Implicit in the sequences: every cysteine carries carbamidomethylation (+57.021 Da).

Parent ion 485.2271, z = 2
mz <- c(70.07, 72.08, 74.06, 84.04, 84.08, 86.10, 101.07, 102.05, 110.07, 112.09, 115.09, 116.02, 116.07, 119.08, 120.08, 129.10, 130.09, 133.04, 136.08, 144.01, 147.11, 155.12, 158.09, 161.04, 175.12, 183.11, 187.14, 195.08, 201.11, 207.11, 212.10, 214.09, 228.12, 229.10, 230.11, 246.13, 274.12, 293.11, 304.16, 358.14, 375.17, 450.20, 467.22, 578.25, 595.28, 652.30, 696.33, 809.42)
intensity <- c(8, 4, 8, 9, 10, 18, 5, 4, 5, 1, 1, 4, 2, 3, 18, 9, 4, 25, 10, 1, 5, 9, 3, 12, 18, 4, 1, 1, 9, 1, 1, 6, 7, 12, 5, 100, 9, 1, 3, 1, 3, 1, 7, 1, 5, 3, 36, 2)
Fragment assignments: 74.06 Imm-T; 84.04 Imm-E-H2O; 86.10 Imm-L/I; 101.07 Imm-Q; 102.05 Imm-E; 112.09 Imm-R-NH3; 133.04 a1; 136.08 Imm-Y; 158.09 y1-NH3; 175.12 y1; 212.10 internal TQ-H2O; 230.11 internal TQ; 246.13 a2; 274.12 b2; 293.11 internal YE; 304.16 y2; 375.17 b3; 450.20 y3-NH3; 467.22 y3; 595.28 y4; 696.33 y5; 809.42 y6
Plausible peptides:
  CITQYER	almost certain
Chemical formula: C40H64N12O14S
Theoretical neutral mass: 968.4386 Da
Precursor error: +1.1 ppm
Share of listed intensity explained: 66%
Bonds covered: 6 of 6
Protein: Major prion protein (PRNP, P04156)
Species: Homo sapiens
Measured neutral mass: 968.440 Da

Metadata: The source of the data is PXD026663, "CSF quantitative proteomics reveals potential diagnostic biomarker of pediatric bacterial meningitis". The analysed material came from Homo sapiens. Recorded for this sample: material: cerebrospinal fluid. Digest: trypsin. The measurements were made on Q Exactive. Note that fragments of known charge are reported as if singly charged.